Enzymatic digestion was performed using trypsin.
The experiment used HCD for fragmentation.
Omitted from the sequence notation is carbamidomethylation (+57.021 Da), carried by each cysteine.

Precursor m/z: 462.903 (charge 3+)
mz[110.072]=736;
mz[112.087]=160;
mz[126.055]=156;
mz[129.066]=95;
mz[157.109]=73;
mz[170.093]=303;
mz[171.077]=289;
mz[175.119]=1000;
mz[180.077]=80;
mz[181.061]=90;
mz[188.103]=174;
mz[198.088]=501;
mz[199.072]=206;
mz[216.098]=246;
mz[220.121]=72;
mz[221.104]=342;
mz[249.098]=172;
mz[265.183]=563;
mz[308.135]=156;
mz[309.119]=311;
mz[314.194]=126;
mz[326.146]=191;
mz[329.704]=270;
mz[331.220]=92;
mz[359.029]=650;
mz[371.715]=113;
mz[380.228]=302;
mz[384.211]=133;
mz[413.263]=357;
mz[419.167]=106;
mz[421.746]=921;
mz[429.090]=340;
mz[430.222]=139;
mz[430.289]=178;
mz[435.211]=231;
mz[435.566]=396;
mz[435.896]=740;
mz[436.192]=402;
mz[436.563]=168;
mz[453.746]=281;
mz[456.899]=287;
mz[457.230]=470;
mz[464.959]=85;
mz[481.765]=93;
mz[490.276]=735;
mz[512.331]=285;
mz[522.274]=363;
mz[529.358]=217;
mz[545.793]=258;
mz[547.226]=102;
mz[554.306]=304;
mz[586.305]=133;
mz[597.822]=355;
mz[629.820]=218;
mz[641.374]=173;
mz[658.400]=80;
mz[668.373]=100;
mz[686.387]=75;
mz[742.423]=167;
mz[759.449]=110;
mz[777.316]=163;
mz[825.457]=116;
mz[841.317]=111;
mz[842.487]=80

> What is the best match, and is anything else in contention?
* QSQHM(ox)TEVVRR (0.99)

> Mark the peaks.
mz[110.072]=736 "immonium H";
mz[112.087]=160 "immonium R-NH3";
mz[126.055]=156 "?";
mz[129.066]=95 "?";
mz[157.109]=73 "y1-H2O";
mz[170.093]=303 "?";
mz[171.077]=289 "?";
mz[175.119]=1000 "y1";
mz[180.077]=80 "?";
mz[181.061]=90 "?";
mz[188.103]=174 "a2";
mz[198.088]=501 "b2-H2O";
mz[199.072]=206 "b2-NH3";
mz[216.098]=246 "b2";
mz[220.121]=72 "?";
mz[221.104]=342 "?";
mz[249.098]=172 "?";
mz[265.183]=563 "y4++";
mz[308.135]=156 "?";
mz[309.119]=311 "?";
mz[314.194]=126 "y2-NH3";
mz[326.146]=191 "b3-H2O";
mz[329.704]=270 "y5++";
mz[331.220]=92 "y2";
mz[359.029]=650 "?";
mz[371.715]=113 "y6-NH3++";
mz[380.228]=302 "y6++";
mz[384.211]=133 "?";
mz[413.263]=357 "y3-NH3";
mz[419.167]=106 "?";
mz[421.746]=921 "y7-CH4SO++";
mz[429.090]=340 "?";
mz[430.222]=139 "?";
mz[430.289]=178 "y3";
mz[435.211]=231 "?";
mz[435.566]=396 "?";
mz[435.896]=740 "?";
mz[436.192]=402 "?";
mz[436.563]=168 "?";
mz[453.746]=281 "y7++";
mz[456.899]=287 "precursor-H2O+++";
mz[457.230]=470 "precursor-NH3+++";
mz[464.959]=85 "?";
mz[481.765]=93 "?";
mz[490.276]=735 "y8-CH4SO++";
mz[512.331]=285 "y4-NH3";
mz[522.274]=363 "y8++";
mz[529.358]=217 "y4";
mz[545.793]=258 "?";
mz[547.226]=102 "?";
mz[554.306]=304 "y9-CH4SO++";
mz[586.305]=133 "y9++";
mz[597.822]=355 "y10-CH4SO++";
mz[629.820]=218 "y10++";
mz[641.374]=173 "y5-NH3";
mz[658.400]=80 "y5";
mz[668.373]=100 "?";
mz[686.387]=75 "?";
mz[742.423]=167 "y6-NH3";
mz[759.449]=110 "y6";
mz[777.316]=163 "?";
mz[825.457]=116 "?";
mz[841.317]=111 "b7-NH3";
mz[842.487]=80 "y7-CH4SO"

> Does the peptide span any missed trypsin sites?
The enzyme failed to cut after R10, giving a count of 1.

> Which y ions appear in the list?
y1, y2, y3, y4, y5, y6, y7, y8, y9 and y10.

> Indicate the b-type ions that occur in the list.
b2.